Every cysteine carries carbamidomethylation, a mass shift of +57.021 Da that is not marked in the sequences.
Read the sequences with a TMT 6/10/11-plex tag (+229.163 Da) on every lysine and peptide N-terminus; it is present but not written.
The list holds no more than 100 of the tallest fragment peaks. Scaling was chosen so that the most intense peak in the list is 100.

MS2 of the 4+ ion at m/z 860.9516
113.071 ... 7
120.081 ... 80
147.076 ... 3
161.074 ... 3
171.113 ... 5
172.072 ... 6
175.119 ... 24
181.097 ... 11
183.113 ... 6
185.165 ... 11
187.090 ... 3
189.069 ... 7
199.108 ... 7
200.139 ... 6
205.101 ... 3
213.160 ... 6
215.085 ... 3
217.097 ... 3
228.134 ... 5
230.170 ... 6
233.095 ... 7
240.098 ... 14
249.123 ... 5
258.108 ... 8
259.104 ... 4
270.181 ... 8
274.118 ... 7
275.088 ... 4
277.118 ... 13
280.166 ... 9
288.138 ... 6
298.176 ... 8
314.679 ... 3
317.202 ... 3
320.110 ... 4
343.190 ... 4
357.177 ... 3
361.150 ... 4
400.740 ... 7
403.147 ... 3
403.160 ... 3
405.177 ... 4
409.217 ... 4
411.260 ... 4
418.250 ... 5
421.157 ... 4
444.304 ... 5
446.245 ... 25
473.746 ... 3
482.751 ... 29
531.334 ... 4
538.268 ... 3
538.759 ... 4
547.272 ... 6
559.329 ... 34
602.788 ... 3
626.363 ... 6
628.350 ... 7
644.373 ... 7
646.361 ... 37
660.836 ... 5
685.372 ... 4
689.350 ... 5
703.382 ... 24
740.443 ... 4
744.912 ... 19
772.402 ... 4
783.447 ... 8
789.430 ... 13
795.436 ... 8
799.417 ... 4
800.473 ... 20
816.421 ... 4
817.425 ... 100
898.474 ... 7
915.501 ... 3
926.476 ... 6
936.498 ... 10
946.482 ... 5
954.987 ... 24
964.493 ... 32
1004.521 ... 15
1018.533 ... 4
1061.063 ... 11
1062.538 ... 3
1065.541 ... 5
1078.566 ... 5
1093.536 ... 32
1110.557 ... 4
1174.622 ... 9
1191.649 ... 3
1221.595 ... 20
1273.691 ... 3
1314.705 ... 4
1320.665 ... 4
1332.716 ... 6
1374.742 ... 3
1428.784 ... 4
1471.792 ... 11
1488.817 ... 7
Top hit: SELSGNFEQVIVGMMTPTVLYDVQELRR (high, 99%)
Modified residues: only the fixed ones | Molecular formula: C148[13C]4H247N38[15N]O47S2 | Intensity explained: 84% | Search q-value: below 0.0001 | From protein: Annexin A4 (ANXA4, P09525) | Precursor neutral mass: 3439.777 Da
Marked peaks: 175.119 y1, 444.304 y3, 800.473 y6, 400.740 y6^2+, 915.501 y7, 1078.566 y8, 1191.649 y9, 1488.817 y12, 744.912 y12^2+, 795.436 y13^2+, 926.476 y15^2+, 954.987 y16^2+, 1004.521 y17^2+, 1061.063 y18^2+, 1174.622 y20^2+, 317.202 b1, 446.245 b2, 559.329 b3, 646.361 b4, 703.382 b5, 817.425 b6, 964.493 b7, 1093.536 b8, 1221.595 b9, 1320.665 b10, 783.447 y6-NH3, 898.474 y7-NH3, 1273.691 y10-NH3, 1374.742 y11-NH3, 1471.792 y12-NH3, 628.350 b4-H2O, 685.372 b5-H2O, 799.417 b6-H2O, 946.482 b7-H2O, 418.250 a2, 531.334 a3, 789.430 a6, 936.498 a7, 1065.541 a8, 161.074 internal GM-CO, 171.113 internal TP-CO, 172.072 internal GN, 181.097 internal TP-H2O, 185.165 internal VI-CO, 189.069 internal GM, 199.108 internal TP, 200.139 internal QV-CO, 205.101 internal MT-CO, 213.160 internal VI, 215.085 internal MT-H2O, 228.134 internal QV, 233.095 internal MT, 240.098 internal EQ-H2O, 249.123 internal FE-CO, 258.108 internal EQ, 259.104 internal SGN, 270.181 internal IVG, 277.118 internal FE, 280.166 internal PTV-H2O, 288.138 internal VGM, 298.176 internal PTV, 320.110 internal GMM, 357.177 internal EQV, 405.177 internal FEQ, 411.260 internal PTVL, 421.157 internal GMMT, 689.350 internal PTVLYD, 120.081 F immonium, 230.170 whole tag

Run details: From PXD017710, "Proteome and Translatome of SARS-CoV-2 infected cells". Organism: Homo sapiens. Sample conditions: run type: fraction series; material: cells; fraction: 7. The protease used was trypsin. The instrument in this experiment was Q Exactive HF; ions were fragmented by HCD.